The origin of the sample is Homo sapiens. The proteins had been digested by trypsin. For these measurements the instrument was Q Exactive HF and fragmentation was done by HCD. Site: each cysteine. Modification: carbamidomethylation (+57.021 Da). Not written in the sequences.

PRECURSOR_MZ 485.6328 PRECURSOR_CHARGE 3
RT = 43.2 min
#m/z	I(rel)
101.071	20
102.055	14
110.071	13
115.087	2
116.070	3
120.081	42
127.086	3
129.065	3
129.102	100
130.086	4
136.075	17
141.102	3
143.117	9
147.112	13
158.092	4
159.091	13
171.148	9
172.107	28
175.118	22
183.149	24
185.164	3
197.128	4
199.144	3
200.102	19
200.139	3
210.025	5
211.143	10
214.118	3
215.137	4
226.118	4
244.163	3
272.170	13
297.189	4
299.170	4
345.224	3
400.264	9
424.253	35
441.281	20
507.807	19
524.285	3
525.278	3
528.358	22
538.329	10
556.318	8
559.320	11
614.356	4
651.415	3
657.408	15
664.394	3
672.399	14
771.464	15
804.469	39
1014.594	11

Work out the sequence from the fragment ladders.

The precursor's neutral mass is 1453.877 Da, given m/z 485.6328 and charge 3+.

Start at 19.018 (water plus a proton) and follow the y series from the C-terminus:
y1 147.112: +128.094 = K
y2 244.163: +97.051 = P
y3 400.264: +156.101 = R
y4 528.358: +128.094 = K
y5 657.408: +129.050 = E
y6 804.469: +147.061 = F
y8 1014.594: +210.125 = maybe L/I + P; order not shown
End of the y ladder to MH+: 440.29 = an unassigned stretch

Stepping through the b ions from the N-terminus, beginning from a proton (1.007):
b ion 441.281: +440.274 = an unassigned stretch
b ion 538.329: +97.048 = P
b ion 651.415: +113.086 = L/I

Reading, N- to C-terminus: [440.274]PLFEKRPK (unresolved stretches are given as masses). Mass does not tell L from I, so L stands for either.

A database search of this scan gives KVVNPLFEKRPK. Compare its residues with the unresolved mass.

440.274: KVVN, 440.275 by calculation
Whole peptide: calculated 1453.877 Da, measured 1453.877.

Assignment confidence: 99%
Annotated peaks:
* 102.055 = immonium E
* 120.081 = immonium F
* 129.102 = y1-H2O
* 130.086 = y1-NH3
* 147.112 = y1
* 211.143 = b2-NH3
* 244.163 = y2
* 400.264 = y3
* 424.253 = b4-NH3
* 441.281 = b4
* 507.807 = y8 2+
* 528.358 = y4
* 538.329 = b5
* 556.318 = y9-NH3 2+
* 614.356 = y10 2+
* 651.415 = b6
* 657.408 = y5
* 804.469 = y6
* 1014.594 = y8